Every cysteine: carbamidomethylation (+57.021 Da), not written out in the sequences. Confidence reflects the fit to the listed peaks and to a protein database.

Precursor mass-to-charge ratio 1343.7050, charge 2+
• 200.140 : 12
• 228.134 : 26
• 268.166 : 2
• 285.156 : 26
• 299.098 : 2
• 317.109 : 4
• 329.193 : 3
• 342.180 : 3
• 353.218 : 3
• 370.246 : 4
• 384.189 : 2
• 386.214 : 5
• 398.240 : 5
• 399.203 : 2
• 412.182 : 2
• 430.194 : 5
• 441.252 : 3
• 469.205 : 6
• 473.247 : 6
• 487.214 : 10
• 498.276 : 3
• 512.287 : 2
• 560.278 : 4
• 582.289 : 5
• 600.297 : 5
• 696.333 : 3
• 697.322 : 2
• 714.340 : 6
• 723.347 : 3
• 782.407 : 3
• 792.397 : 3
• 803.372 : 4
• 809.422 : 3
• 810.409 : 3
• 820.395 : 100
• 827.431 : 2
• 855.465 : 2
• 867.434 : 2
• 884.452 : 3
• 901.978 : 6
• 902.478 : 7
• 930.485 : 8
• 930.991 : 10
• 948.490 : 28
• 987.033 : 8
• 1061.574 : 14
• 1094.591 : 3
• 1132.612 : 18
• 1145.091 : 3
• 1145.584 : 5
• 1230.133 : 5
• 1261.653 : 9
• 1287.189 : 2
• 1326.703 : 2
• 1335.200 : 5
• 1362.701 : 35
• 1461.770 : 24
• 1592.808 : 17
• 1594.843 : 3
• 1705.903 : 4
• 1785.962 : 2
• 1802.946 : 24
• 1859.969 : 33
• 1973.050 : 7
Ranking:
1) NIGIGGSDLGPLMVTEALKPYSSGGPR | highly likely, 90%
Elemental formula: C117H192N32O38S
Calculated monoisotopic mass: 2685.3796 Da
Error: +5.9 ppm
Source protein: Glucose-6-phosphate isomerase (GPI, P06744)
Position in protein: 154-180
Taxon: Homo sapiens
Observed mass: 2685.395 Da
Order not fixed by the main ion series: N1-I2, S7-D8, G25-R27
Explained peaks:
y3 329.193
y4 386.214
y5 473.247
y6 560.278
y7 723.347
y8 820.395
y9 948.490
y10 1061.574
y11 1132.612
y12 1261.653
y13 1362.701
y14 1461.770
y15 1592.808
y16 1705.903
y17 1802.946
y17++ 901.978
y18 1859.969
y18++ 930.485
y19 1973.050
y19++ 987.033
y23++ 1145.091
y25++ 1230.133
b2 228.134
b3 285.156
b4 398.240
b6 512.287
b8 714.340
b9 827.431
b10 884.452
b12 1094.591
y8-NH3 803.372
b7-NH3 582.289
b8-H2O 696.333
b8-NH3 697.322
b9-H2O 809.422
a2 200.140
a4 370.246
int. LGP 268.166
int. GGSD 317.109
int. PLMV 441.252
y17++ iso1 902.478
y18++ iso1 930.991
y23++ iso1 1145.584

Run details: Sample source (organism): Homo sapiens. Sample details: clinical group: histologically normal; time: adult; material: monocytes; extract: basic reversed-phase peptide fractionation; method: basic reversed-phase fractionation, LTQ Orbitrap Elite; fraction: 05. Fragmentation | HCD.